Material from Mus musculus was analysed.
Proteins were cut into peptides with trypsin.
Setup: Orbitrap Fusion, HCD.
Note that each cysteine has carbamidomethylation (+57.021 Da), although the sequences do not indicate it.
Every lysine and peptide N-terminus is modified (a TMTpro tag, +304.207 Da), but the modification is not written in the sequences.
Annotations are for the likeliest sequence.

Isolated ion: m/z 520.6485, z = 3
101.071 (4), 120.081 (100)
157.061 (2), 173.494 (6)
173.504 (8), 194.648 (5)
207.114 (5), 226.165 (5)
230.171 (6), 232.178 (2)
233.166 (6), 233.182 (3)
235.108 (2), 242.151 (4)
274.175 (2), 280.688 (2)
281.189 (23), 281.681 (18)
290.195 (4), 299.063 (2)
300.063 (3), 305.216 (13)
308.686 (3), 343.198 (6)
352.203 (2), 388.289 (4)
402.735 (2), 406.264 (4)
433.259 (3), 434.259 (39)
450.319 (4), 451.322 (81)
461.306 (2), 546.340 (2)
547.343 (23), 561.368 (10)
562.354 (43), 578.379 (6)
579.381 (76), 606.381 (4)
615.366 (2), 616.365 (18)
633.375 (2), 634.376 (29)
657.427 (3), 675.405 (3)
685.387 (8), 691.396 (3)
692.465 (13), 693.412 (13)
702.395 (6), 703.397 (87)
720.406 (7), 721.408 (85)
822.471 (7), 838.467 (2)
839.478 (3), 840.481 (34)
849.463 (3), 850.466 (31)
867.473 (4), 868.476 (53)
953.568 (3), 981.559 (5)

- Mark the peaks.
  120.081 is immonium F, 703.397 is b4-H2O, 721.408 is b4, 451.322 is y1, 579.381 is y2, 868.476 is b5, 562.354 is y2-NH3, 434.259 is b1, 840.481 is a5, 850.466 is b5-H2O, 634.376 is b3, 547.343 is b2, 616.365 is b3-H2O, 281.681 is y2-NH3++, 693.412 is a4, 692.465 is y3, 305.216 is intact tag, 561.368 is y2-H2O, 226.165 is y1++, 207.114 is SF-CO internal, 981.559 is b6, 101.071 is immonium Q, 290.195 is y2++, 242.151 is IQ internal, 406.264 is a1, 606.381 is a3, 953.568 is a6, 235.108 is SF internal

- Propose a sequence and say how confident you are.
  ELSSFIQK - very strong, 99%

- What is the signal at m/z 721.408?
  Ion b4 is the peak at m/z 721.408: the first 4 residues (ELSS), charge 1+.

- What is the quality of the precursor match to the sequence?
  Computed m/z 520.6478, giving +1.3 ppm error.